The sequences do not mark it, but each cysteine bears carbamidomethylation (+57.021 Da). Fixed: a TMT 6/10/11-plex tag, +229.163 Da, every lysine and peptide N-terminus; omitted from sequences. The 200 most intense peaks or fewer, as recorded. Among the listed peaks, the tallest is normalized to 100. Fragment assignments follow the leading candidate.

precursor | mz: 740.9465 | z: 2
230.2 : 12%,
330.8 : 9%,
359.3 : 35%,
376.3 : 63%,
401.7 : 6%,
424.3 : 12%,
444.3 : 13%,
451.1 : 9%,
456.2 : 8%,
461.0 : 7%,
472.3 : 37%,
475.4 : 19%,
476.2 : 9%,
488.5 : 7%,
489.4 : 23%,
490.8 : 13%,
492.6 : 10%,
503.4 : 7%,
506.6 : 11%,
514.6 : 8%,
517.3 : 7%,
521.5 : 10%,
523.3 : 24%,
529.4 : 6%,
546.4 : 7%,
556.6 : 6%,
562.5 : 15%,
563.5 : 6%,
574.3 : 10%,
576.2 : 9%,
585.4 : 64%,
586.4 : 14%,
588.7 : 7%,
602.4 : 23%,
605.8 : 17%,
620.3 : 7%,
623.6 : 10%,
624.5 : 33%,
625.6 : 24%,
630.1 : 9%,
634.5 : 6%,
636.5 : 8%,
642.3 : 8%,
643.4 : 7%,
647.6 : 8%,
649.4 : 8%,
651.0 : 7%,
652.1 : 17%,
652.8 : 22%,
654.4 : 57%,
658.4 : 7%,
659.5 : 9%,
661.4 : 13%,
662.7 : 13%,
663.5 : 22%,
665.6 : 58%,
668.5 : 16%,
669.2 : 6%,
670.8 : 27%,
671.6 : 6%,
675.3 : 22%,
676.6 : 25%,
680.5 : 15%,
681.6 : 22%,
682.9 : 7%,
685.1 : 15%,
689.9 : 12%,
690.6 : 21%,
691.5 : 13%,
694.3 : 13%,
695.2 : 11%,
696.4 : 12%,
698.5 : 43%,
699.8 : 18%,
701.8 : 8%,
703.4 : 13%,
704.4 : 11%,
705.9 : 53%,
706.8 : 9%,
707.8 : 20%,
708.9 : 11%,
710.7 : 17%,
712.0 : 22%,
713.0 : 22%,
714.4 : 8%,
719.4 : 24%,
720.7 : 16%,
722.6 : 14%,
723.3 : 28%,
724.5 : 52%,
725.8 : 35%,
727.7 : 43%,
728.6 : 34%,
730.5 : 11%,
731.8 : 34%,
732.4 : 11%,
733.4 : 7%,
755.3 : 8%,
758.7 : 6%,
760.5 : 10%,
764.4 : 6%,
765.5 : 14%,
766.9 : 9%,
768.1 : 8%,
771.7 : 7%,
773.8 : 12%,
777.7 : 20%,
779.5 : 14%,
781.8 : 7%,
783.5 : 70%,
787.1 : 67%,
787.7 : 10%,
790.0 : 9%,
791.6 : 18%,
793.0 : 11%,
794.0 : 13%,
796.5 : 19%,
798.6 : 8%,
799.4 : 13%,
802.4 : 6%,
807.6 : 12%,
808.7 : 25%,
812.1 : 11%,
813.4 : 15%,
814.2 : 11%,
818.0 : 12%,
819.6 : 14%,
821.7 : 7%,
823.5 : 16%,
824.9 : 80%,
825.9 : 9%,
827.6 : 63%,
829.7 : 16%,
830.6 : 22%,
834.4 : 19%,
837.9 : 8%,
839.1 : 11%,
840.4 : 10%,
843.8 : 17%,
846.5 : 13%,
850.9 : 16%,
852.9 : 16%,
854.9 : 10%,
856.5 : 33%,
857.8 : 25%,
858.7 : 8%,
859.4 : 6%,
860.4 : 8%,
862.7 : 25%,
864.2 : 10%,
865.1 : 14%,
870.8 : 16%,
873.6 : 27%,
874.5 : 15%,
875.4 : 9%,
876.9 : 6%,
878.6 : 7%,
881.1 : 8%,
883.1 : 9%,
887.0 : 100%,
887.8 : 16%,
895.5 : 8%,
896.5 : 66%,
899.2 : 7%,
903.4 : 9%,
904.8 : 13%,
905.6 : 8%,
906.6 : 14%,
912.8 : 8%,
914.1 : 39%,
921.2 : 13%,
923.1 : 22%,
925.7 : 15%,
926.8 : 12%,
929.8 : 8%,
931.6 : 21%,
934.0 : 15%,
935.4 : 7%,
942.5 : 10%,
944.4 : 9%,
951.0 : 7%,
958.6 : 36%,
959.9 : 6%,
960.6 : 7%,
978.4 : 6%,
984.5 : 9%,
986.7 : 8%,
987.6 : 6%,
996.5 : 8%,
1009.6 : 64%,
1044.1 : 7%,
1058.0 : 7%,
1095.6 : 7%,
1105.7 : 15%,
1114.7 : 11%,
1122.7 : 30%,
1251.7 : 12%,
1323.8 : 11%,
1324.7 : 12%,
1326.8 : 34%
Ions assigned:
ion	m/z
y1 +K	376.3
y2 +F	523.3
y3 +M	654.4
y4 +E	783.5
y5 +L	896.5
y6 +L	1009.6
y7 +I	1122.7
b1 +E	359.3
b2 +I	472.3
b3 +L	585.4
b4 +L	698.5
b5 +E	827.6
b6 +M	958.6
b7 +F	1105.7
y5-H2O	878.6
b4-H2O	680.5
a2	444.3
p-H2O++	731.8
b3 isotope	586.4
Putative peptide: EILLEMFK
How sure: confident, 99%
PTMs: only the fixed ones | Chemical formula: C64[13C]8H119N11[15N]2O17S | Taxon: Homo sapiens | Neutral mass: 1479.878 Da

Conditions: Sampled organism(s): Homo sapiens. Experimental condition: fraction: 5. The protease used was trypsin. Which instrument and fragmentation? Orbitrap Fusion Lumos and CID. MS2 resolution: low (0.5 m/z tolerance).